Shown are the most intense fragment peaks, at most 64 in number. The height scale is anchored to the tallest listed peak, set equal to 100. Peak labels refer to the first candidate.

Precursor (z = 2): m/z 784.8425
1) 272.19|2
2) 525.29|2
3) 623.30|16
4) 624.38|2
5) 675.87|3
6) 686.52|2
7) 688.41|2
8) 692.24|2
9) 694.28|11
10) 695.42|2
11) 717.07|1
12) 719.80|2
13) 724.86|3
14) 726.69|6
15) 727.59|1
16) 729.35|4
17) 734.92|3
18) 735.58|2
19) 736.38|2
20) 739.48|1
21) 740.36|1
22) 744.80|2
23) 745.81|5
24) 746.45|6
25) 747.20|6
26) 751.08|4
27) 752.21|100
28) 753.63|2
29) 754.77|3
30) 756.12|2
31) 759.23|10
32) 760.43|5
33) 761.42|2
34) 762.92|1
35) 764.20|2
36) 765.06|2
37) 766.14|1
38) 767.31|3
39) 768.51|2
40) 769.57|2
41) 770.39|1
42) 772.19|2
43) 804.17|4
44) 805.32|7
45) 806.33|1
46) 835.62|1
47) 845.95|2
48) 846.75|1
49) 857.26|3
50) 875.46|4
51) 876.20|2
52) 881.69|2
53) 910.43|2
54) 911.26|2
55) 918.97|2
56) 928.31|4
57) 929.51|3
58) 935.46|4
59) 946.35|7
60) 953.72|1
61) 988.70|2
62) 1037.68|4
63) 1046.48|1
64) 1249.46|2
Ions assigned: 272.19 is y2+ +PR | 623.30 is y5+ +PSS(ph) | 694.28 is y6+ +A | 935.46 is y8+ +IQ | 675.87 is y12++ | 747.20 is b7+ | 875.46 is b8+ +Q | 946.35 is b9+ +A | 525.29 is y5-H3PO4+ | 805.32 is y7-NH3+ | 729.35 is b7-H2O+ | 624.38 is y5+ M+1 | 695.42 is y6+ M+1 | 806.33 is y7-NH3+ M+1
Candidate: SMTGEQIQAPSS(ph)PR
Match probability: 0.85
Lower-ranked matches: SMTGEQIQAPS(ph)SPR (prob. 0.15)
Modifications: phosphorylation on S12
Theoretical neutral mass: 1567.6702 Da
Precursor error: +0.2 ppm
Matched intensity: 24%
Bonds covered: 6 of 13
Measured neutral mass: 1567.670 Da

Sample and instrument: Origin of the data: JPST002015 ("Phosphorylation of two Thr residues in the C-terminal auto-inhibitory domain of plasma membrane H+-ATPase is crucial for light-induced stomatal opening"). The sample derives from Arabidopsis thaliana. Conditions of this sample: material: guard cell protoplasts; extract: phosphopeptides (HAMMOC enrichment). Peptides were produced with trypsin as the protease. Acquisition was done on LTQ Orbitrap. Fragment tolerance: 0.5 m/z.